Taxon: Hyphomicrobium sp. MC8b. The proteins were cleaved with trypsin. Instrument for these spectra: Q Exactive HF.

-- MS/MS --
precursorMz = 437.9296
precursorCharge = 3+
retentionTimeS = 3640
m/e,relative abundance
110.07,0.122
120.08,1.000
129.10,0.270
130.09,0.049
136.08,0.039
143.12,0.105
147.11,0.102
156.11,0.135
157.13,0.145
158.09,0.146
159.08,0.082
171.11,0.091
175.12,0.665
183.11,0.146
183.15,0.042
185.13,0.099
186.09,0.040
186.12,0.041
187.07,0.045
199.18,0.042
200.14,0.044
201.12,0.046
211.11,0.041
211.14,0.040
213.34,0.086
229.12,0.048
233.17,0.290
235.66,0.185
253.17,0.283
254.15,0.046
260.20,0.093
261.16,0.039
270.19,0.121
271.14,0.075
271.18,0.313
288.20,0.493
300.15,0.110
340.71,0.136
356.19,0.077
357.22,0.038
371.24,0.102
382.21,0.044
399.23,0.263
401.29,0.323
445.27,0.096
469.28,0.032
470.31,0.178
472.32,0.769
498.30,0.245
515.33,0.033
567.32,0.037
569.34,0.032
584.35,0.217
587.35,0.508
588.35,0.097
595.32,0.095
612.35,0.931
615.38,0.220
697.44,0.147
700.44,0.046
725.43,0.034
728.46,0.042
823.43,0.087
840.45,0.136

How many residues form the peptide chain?
Residues: 11.

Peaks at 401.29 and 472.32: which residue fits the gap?
The residue mass of alanine (A) is 71.04, which matches the gap of 71.03.

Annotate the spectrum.
| m/z | ion |
|---|---|
| 612.35 | b5 |
| 472.32 | y4 |
| 175.12 | y1 |
| 587.35 | y5 |
| 288.20 | y2 |
| 401.29 | y3 |
| 271.18 | y2-NH3 |
| 253.17 | b2-NH3 |
| 399.23 | b3 |
| 498.30 | b4 |
| 584.35 | a5 |
| 470.31 | a4 |
| 697.44 | a6 |
| 158.09 | y1-NH3 |
| 157.13 | internal AI-CO |
| 840.45 | b7 |
| 270.19 | b2 |
| 300.15 | internal LDA |
| 371.24 | a3 |
| 185.13 | internal AI |
| 595.32 | b5-NH3 |
| 823.43 | b7-NH3 |
| 159.08 | internal DA-CO |
| 229.12 | internal EV |
| 201.12 | internal EV-CO |
| 700.44 | y6 |
| 187.07 | internal DA |
| 382.21 | b3-NH3 |
| 211.11 | internal EV-H2O |
| 725.43 | b6 |
| 569.34 | b10^2 |

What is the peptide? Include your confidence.
LREVNLDAILR
Confidence: almost certain
Runners-up: nothing close

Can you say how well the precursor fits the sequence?
The error is 0.0 ppm, given a calculated m/z of 437.9296.

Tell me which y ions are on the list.
y1, y2, y3, y4, y5 and y6.

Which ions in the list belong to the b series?
b2, b3, b4, b5, b6, b7 and b10.